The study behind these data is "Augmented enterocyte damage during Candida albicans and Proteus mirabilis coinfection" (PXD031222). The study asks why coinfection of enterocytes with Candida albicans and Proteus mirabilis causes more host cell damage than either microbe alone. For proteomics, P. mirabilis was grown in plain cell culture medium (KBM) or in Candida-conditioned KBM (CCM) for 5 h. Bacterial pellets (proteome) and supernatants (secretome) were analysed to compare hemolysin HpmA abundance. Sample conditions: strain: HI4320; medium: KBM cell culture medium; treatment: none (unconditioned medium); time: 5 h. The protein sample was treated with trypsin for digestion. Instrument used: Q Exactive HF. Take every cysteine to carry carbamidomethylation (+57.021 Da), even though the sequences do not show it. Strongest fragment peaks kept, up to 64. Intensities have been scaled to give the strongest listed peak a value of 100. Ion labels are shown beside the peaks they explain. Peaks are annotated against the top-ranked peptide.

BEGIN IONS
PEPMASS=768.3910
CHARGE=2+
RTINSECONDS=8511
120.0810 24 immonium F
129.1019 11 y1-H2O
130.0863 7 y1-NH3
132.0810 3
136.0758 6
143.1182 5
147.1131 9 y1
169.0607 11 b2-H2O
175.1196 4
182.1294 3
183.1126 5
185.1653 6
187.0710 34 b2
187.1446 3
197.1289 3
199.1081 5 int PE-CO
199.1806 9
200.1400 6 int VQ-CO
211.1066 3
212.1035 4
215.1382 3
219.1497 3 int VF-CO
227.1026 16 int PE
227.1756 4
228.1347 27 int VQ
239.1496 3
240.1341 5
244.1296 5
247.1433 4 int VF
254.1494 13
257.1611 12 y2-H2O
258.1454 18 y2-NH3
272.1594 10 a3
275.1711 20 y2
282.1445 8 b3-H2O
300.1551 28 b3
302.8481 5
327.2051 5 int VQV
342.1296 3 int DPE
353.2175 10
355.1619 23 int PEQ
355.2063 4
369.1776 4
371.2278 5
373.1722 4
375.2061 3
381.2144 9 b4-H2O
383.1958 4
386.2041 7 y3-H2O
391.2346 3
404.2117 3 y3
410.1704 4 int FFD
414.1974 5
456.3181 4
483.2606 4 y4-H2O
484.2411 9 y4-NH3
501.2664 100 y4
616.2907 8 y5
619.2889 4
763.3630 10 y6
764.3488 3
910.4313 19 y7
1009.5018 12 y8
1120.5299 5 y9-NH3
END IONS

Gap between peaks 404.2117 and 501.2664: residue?
Gap of 97.0547 observed, consistent with residue mass 97.0528 for proline (P).

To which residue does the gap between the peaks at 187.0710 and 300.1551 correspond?
Here the gap is 113.0841, a match for leucine or isoleucine (L/I) with its residue mass of 113.0841.

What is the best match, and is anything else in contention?
1. EGIVQVFFDPEQK 99%

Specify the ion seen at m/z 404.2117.
It is y3 at m/z 404.2117: the last 3 residues (EQK), charge 1+.

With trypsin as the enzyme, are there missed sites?
No.